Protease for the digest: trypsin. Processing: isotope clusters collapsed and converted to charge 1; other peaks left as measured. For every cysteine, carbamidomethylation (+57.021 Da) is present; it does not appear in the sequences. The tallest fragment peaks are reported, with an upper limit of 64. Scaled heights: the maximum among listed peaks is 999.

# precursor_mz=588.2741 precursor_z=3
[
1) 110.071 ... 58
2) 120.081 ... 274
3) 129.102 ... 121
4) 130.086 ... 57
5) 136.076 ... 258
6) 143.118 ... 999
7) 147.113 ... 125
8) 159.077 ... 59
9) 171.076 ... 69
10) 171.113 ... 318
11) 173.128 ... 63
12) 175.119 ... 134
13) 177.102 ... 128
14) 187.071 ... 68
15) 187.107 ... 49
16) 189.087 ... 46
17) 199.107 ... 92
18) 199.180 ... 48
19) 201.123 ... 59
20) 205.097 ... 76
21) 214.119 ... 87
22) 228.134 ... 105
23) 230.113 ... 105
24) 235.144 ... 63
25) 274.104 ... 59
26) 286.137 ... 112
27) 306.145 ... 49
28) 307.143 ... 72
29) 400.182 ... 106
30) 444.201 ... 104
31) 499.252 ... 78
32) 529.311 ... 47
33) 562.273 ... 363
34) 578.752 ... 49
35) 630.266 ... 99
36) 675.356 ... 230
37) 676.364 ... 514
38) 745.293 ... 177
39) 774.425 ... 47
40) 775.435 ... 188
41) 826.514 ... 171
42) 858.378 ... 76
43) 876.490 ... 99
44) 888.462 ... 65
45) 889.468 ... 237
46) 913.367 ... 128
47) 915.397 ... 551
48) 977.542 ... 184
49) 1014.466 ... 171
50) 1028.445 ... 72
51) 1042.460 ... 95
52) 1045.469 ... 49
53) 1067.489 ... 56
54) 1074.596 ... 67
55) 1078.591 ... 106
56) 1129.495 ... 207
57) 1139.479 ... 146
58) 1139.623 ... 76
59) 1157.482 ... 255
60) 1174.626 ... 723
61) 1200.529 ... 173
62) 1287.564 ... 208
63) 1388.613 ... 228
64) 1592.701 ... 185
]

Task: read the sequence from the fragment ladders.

The precursor ion at m/z 588.2741 carries charge 3+, so its neutral mass is 1761.800 Da.

y ions read from the C-terminal end; the starting point is water plus a proton (19.018):
y1 147.113: +128.095 = K
y2 307.143: +160.030 = C(+57.02)
y3 444.201: +137.058 = H
y 630.266: +186.065 = a mass that would fit W, or A + D, or E + G
y 745.293: +115.027 = D
y 858.378: +113.085 = L/I
y 915.397: +57.019 = G
y 1014.466: +99.069 = V
y 1129.495: +115.029 = D
y 1200.529: +71.034 = A
y 1287.564: +87.035 = S
y 1388.613: +101.049 = T
y 1592.701: +204.088 = a mass that would fit F + G
Whole peptide (MH+) minus the last y ion: 170.11 = a mass that would fit A + V, or G + L/I

The b-ion series, read from the N-terminus, with a start of 1.007 (one proton):
b2 171.113: +170.106 = a mass that would fit A + V, or G + L/I
b3 228.134: +57.021 = G

Across the two ladders, b 228.134 to the complement of y 1388.613: 147.07 = F

So far the sequence reads {170.106}GFTSADVGLD{186.065}HCK, with masses in place of the unread parts. I and L are not distinguished.

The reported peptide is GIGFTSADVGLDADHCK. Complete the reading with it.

GI weighs 170.106, for the gap of 170.106.
AD weighs 186.064, for the gap of 186.065.
Calculated mass 1761.799 Da; observed 1761.800 Da.

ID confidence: 0.99
Identified fragments: 147.113 -> y1, 307.143 -> y2, 444.201 -> y3, 630.266 -> y5, 745.293 -> y6, 858.378 -> y7, 915.397 -> y8, 1014.466 -> y9, 1129.495 -> y10, 1200.529 -> y11, 1287.564 -> y12, 1388.613 -> y13, 1592.701 -> y15, 171.113 -> b2, 228.134 -> b3, 129.102 -> y1-H2O, 130.086 -> y1-NH3, 143.118 -> a2, 159.077 -> int. SA, 171.076 -> int. TS-H2O, 177.102 -> int. GF-CO, 187.071 -> int. AD, 189.087 -> int. TS, 205.097 -> int. GF, 274.104 -> int. SAD, 286.137 -> int. ADV, 306.145 -> int. GFT, 110.071 -> Imm-H, 120.081 -> Imm-F